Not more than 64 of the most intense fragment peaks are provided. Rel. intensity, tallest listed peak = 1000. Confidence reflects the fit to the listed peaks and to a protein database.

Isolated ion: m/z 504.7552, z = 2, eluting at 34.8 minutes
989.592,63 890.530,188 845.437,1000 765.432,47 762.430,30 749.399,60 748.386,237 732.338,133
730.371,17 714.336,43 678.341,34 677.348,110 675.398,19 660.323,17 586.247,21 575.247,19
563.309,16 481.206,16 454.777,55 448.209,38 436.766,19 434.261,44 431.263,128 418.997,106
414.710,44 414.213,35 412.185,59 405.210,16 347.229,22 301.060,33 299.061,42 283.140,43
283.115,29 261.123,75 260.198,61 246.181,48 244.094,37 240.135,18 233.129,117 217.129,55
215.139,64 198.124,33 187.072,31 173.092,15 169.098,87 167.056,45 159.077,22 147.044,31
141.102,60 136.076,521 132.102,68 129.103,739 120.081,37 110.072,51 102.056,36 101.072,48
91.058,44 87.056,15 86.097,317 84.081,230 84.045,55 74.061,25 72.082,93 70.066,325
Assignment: YPANESSKL (99%)
Chemical formula: C44H69N11O16
Bond coverage: 8 of 8
Protein: mRNA cap guanine-N(7) methyltransferase (RNMT, O43148)
Neutral mass: 1007.496 Da
Order taken from the database: none
Annotation: y1 at 132.102, y2 at 260.198, y3 at 347.229, y4 at 434.261, y5 at 563.309, y6 at 677.348, y7 at 748.386, y8 at 845.437, b2 at 261.123, b5 at 575.247, y6-NH3 at 660.323, y7-H2O at 730.371, y8-H2O++ at 414.213, y8-NH3++ at 414.710, a2 at 233.129, int PA-CO at 141.102, int PA at 169.098, int NE at 244.094, int PAN at 283.140, int PANE at 412.185, int PANESS at 586.247, imm(P) at 70.066, imm(E-H2O) at 84.045, imm(K-NH3) at 84.081, imm(L/I) at 86.097, imm(N) at 87.056, imm(E) at 102.056, imm(Y) at 136.076

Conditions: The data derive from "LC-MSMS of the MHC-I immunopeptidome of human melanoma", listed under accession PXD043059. The sample material stems from Homo sapiens. Experimental condition: extract: MHC class I immunoprecipitated peptides. Was there a digestion step? No, the peptides were measured without protease treatment. Acquired on orbitrap.